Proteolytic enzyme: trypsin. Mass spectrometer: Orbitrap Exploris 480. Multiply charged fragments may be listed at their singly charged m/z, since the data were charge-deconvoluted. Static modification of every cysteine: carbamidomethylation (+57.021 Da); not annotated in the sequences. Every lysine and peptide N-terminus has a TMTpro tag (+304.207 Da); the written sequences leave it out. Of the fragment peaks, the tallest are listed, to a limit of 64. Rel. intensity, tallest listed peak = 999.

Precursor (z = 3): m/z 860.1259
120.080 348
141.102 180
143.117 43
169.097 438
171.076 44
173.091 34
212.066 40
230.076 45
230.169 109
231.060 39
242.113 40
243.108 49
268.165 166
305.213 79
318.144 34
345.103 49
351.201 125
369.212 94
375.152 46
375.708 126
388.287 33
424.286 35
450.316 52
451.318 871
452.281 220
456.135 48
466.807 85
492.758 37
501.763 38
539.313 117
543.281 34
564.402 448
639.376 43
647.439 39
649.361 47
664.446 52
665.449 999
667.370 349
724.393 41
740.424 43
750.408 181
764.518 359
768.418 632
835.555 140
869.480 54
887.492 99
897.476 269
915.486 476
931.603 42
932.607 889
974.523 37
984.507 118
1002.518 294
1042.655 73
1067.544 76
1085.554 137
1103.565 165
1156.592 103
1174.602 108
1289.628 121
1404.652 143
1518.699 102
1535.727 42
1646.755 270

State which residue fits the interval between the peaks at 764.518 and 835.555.
The difference is 71.037, which corresponds to alanine (A), residue mass 71.037.

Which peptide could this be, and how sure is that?
FSQTFSTADDNQPAVTIK, secure

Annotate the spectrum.
y1 at 451.318, y2 at 564.402, y3 at 665.449, y4 at 764.518, y5 at 835.555, y6 at 932.607, y6²⁺ at 466.807, b1 at 452.281, b2 at 539.313, b3 at 667.370, b4 at 768.418, b5 at 915.486, b6 at 1002.518, b7 at 1103.565, b8 at 1174.602, b9 at 1289.628, b10 at 1404.652, b11 at 1518.699, b12 at 1646.755, y3-H2O at 647.439, y7-H2O at 1042.655, b3-H2O at 649.361, b4-H2O at 750.408, b5-H2O at 897.476, b6-H2O at 984.507, b7-H2O at 1085.554, b8-H2O at 1156.592, a1 at 424.286, a3 at 639.376, a4 at 740.424, a5 at 887.492, a6 at 974.523, internal PA-CO at 141.102, internal PA at 169.097, internal TA at 173.091, internal DN at 230.076, internal DD at 231.060, internal NQ at 243.108, internal PAV at 268.165, internal DDN at 345.103, internal PAVT at 369.212, internal STAD at 375.152, immonium F at 120.080, intact tag at 305.213